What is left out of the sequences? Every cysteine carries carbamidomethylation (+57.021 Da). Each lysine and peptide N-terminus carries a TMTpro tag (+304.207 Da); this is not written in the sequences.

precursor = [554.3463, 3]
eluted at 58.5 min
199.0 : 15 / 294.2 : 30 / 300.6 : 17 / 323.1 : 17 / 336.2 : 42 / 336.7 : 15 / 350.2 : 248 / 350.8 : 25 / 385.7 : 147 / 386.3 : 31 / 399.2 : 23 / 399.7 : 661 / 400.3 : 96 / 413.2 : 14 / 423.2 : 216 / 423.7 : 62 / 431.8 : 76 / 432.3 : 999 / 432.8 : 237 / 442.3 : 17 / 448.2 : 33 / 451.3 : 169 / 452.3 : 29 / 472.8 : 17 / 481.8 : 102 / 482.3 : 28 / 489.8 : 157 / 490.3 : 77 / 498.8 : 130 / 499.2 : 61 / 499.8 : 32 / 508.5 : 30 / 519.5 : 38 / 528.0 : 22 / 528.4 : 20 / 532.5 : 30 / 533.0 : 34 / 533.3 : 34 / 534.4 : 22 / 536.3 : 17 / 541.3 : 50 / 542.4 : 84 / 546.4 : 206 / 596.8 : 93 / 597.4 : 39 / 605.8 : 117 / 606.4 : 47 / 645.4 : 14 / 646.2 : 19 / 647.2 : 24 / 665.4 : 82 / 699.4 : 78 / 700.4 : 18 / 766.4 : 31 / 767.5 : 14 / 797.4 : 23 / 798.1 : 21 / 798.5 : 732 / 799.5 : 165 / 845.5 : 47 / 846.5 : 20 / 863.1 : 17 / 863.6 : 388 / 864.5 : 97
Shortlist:
#1 HTGVVPTLTK, high
Modified residues: only the fixed ones
Molecular formula: C63[13C]14H131N15[15N]4O20
Intensity explained: 75%
Cleavages seen: 6 of 9
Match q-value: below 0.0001
Protein match: succinate-semialdehyde dehydrogenase (NADP(+)) (KY5_4868, A0A291QED9)
Stretches of unproven order: T2-V4, L8-T9
Fragment annotation: {"432.3": "y_5²⁺", "798.5": "b_5", "399.7": "b_5²⁺", "863.6": "y_5", "350.2": "b_4²⁺", "423.2": "y_5-H2O²⁺", "546.4": "b_8-H2O²⁺", "451.3": "y_1", "799.5": "b_5 isotope", "489.8": "b_7-H2O²⁺", "498.8": "b_7²⁺", "605.8": "b_9²⁺", "481.8": "y_6²⁺", "864.5": "y_5 isotope", "596.8": "b_9-H2O²⁺", "665.4": "y_3", "699.4": "b_4", "845.5": "y_5-H2O", "448.2": "b_6²⁺", "766.4": "y_4", "452.3": "y_1 isotope", "846.5": "y_5-H2O isotope", "700.4": "b_4 isotope", "442.3": "b_1", "767.5": "y_4 isotope"}

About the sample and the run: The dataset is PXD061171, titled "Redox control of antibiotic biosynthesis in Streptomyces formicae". This one is from Streptomyces formicae. Experimental condition: material: whole-cell biomass; medium: SFM agar; time: 5 days growth. Digestion of the proteins employed trypsin. The fragmentation method was CID, and the measurements were made on Orbitrap Eclipse. Fragment m/z values are accurate only to about 0.5.